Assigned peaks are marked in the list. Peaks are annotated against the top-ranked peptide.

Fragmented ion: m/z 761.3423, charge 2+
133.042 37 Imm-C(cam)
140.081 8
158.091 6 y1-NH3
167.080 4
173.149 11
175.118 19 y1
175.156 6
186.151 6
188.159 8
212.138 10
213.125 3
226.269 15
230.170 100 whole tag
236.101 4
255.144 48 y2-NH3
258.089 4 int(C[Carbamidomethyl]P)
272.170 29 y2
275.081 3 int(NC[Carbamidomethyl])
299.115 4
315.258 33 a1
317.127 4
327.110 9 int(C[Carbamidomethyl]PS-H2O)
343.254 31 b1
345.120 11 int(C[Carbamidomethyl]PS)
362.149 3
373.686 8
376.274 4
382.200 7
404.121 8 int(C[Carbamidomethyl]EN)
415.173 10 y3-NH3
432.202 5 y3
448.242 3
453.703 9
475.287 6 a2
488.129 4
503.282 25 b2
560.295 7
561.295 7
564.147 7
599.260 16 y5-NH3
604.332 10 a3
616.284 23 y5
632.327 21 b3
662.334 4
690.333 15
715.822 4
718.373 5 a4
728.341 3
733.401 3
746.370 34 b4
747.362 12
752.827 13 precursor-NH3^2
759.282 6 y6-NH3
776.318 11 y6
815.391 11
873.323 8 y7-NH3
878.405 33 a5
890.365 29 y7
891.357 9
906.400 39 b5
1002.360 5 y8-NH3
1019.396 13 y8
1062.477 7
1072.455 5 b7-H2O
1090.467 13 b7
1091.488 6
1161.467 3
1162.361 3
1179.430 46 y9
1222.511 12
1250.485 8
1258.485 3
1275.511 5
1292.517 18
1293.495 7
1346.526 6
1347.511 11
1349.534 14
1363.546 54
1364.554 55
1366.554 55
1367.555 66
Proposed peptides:
* [TMT6plex]-LC[Carbamidomethyl]ENC[Carbamidomethyl]PSC[Carbamidomethyl]PR [0.99]
Elemental formula: C57[13C]4H101N18[15N]O20S3
Monoisotopic mass: 1520.6737 Da
Precursor error: -2.4 ppm
Intensity explained: 57%
Protein: Endoribonuclease Dicer (DICER1, Q9UPY3)
Taxon: Homo sapiens

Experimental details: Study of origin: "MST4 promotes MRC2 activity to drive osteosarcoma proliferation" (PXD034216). Material from Homo sapiens was analysed. Enzyme used for proteolysis: trypsin. MS/MS on Orbitrap Fusion, fragmentation by HCD.